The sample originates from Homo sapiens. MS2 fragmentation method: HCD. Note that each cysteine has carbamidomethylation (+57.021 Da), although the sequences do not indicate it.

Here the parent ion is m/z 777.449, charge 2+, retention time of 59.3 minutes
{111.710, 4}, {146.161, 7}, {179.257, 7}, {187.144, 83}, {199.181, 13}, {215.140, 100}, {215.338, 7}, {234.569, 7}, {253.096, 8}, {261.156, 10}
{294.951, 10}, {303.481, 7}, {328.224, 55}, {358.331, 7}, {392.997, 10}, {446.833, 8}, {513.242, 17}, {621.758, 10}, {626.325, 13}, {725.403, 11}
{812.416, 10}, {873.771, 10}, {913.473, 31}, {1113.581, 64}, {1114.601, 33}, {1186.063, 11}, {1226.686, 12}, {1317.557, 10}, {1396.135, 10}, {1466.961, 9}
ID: TILISLTSVLHDNK, secure, 99%
Chemical formula: C69H120N18O22 | Theoretical neutral mass: 1552.8825 Da | Share of listed intensity explained: 68% | From protein: Cytochrome P450 2C9 (CYP2C9, P11712) | Species: Homo sapiens | Neutral mass: 1552.883 Da
Assignments:
a2 187.144
b2 215.140
y2 261.156
b3 328.224
y4 513.242
y5 626.325
y6 725.403
y7 812.416
y8 913.473
y10 1113.581
y11 1226.686